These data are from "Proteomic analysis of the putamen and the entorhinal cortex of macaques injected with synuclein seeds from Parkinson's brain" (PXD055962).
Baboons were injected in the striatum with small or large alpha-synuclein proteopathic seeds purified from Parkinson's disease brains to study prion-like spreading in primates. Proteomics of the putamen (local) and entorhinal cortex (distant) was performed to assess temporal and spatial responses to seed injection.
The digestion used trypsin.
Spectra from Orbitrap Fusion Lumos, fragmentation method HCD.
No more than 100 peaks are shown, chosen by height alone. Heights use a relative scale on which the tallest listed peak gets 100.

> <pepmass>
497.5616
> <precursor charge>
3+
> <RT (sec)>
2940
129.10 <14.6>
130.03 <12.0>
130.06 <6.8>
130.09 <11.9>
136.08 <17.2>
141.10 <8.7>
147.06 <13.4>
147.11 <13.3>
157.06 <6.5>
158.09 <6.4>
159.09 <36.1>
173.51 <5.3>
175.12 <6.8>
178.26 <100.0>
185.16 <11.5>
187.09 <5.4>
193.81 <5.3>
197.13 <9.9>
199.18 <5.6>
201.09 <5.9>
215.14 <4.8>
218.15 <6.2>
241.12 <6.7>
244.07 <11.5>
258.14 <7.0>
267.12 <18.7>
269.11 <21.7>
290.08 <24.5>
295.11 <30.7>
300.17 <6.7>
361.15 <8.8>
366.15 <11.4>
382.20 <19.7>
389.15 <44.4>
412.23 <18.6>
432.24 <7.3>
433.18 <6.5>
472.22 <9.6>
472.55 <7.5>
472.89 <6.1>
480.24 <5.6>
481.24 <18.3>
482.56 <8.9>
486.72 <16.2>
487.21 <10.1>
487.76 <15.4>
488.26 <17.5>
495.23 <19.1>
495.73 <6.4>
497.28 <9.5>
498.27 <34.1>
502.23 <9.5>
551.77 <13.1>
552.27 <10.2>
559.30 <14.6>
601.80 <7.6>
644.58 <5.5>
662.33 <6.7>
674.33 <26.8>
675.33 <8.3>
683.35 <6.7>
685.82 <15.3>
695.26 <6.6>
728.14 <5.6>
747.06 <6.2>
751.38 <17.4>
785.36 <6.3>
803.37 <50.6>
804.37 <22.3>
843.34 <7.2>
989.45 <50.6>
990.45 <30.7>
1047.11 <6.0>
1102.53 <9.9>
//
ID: none found
Measured neutral mass: 1489.663 Da